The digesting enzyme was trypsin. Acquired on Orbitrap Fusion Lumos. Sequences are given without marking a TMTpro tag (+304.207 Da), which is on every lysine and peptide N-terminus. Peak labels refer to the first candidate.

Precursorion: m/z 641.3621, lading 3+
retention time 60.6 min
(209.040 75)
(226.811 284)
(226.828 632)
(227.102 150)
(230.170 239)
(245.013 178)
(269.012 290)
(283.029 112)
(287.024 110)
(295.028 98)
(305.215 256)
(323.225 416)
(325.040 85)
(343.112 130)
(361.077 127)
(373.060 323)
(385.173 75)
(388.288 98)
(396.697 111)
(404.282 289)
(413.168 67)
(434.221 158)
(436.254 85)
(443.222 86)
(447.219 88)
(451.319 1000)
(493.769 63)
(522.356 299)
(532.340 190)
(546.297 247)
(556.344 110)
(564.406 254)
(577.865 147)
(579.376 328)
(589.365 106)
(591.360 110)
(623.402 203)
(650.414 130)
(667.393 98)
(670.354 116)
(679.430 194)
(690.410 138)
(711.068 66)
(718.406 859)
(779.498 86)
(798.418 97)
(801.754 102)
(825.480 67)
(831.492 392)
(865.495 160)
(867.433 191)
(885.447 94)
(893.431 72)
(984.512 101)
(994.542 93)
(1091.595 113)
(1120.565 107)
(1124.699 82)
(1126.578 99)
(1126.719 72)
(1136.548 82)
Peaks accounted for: y1 at 451.319 | y2 at 564.406 | y3 at 679.430 | y5 at 865.495 | y6 at 994.542 | y7 at 1091.595 | y7²⁺ at 546.297 | b1 at 404.282 | b2 at 532.340 | b3 at 589.365 | b4 at 718.406 | b5 at 831.492 | a4 at 690.410 | int. PEN(deam)A at 413.168 | intact tag at 305.215
Proposed peptide: VQGEIPEN(deam)ADLK (probable, 95%)
Formula: C72[13C]14H142N16[15N]4O28
Calculated monoisotopic mass: 1921.0654 Da
Matched intensity: 39%
Precursor neutral mass: 1921.064 Da